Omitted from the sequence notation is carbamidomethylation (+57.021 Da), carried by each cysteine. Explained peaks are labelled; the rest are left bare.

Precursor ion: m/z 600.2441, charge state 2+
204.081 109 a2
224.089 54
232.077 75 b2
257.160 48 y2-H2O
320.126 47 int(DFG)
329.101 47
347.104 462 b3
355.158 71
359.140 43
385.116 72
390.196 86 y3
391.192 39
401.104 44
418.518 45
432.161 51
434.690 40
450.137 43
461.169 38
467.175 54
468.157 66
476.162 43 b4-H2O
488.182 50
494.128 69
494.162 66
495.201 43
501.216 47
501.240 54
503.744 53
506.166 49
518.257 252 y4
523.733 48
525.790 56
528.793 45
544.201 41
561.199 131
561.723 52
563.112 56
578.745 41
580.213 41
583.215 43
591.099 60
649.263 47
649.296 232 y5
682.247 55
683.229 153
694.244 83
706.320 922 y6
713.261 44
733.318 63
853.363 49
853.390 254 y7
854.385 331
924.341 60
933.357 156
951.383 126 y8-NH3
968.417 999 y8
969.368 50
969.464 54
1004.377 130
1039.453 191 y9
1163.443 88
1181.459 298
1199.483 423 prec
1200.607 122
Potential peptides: {"CADFGMQDQK": "near certain, 99%"}
Modifications: only the fixed ones; Monoisotopic mass: 1198.4747 Da; Explained intensity: 55%; Bonds covered: 7 of 9; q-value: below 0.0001; Residues whose order the peaks leave open: D8-K10

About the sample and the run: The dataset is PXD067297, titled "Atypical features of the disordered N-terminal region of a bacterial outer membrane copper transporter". Taxon: Caulobacter vibrioides NA1000. The sample: strain: NA1000; medium: PYE. Digestion: trypsin. Analysis was carried out on timsTOF Pro.